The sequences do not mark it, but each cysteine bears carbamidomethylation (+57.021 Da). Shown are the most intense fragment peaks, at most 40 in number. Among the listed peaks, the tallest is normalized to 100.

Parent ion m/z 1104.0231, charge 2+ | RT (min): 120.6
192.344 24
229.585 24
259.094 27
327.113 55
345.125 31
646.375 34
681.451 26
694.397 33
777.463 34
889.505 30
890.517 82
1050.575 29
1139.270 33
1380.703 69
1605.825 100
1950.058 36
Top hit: GAEPSCPQGSWAFSVSLGELK
Assignment confidence: weak, 60%
Observed mass: 2206.032 Da
Ion assignments: y15 (1605.825); y13 (1380.703); int PSC-18 (327.113); y6 (646.375); int PSC (345.125); y10 (1050.575)

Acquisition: The sample was obtained from Homo sapiens. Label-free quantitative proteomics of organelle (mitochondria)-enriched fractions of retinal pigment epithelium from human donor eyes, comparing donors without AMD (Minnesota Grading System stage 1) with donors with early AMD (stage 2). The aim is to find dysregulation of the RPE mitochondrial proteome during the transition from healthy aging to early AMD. Conditions of this sample: material: retinal pigment epithelium, organelle-enriched fraction; clinical group: early AMD (Minnesota Grading System stage 2). Enzyme used for proteolysis: trypsin. These spectra were measured on Orbitrap Fusion Lumos.